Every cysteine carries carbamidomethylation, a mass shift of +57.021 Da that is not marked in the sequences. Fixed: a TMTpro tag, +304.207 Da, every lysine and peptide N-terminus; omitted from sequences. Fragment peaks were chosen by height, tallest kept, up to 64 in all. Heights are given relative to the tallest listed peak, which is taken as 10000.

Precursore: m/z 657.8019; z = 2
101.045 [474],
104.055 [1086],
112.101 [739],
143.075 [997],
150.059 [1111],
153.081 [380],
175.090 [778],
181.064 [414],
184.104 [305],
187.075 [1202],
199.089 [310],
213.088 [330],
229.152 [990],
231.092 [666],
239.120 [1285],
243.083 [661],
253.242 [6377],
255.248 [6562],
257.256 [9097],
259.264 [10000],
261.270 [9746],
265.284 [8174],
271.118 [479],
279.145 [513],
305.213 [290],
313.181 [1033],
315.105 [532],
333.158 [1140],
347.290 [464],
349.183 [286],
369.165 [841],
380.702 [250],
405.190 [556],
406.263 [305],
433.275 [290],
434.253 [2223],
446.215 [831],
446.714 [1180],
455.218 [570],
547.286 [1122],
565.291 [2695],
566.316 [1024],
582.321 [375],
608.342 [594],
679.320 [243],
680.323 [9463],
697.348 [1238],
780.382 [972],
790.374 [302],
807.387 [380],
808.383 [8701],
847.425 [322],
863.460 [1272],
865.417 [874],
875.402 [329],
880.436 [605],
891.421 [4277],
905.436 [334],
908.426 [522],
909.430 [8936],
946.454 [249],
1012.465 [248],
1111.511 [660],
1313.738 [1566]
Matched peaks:
434.253 b1
565.291 b2
680.323 b3
808.383 b4
909.430 b5
1111.511 b7
187.075 y2-NH3
547.286 b2-H2O
790.374 b4-H2O
891.421 b5-H2O
406.263 a1
780.382 a4
104.055 immonium M
305.213 tag ion
Top hit: EMDQTMAAN - strong
Modifications: only the fixed ones | Molecular formula: C46[13C]7H88N12[15N]2O20S2 | Theoretical neutral mass: 1313.5916 Da | Error: -1.8 ppm | Share of listed intensity explained: 35% | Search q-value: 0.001 | Protein's organism: Cricetulus griseus | Cleavage: one end was not made by the enzyme | Residues whose order the peaks leave open: M6-A7, A8-N9

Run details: Sample from Cricetulus griseus. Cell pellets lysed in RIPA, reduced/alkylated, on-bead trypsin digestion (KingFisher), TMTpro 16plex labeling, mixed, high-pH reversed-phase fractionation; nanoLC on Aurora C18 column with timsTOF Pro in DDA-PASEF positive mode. Sample conditions: run type: fraction series; strain: CHO-K1 GS; material: cells; extract: tryptic peptides, high pH reversed-phase fraction; fraction: fraction 1. Cleaved with trypsin. Acquired on timsTOF Pro.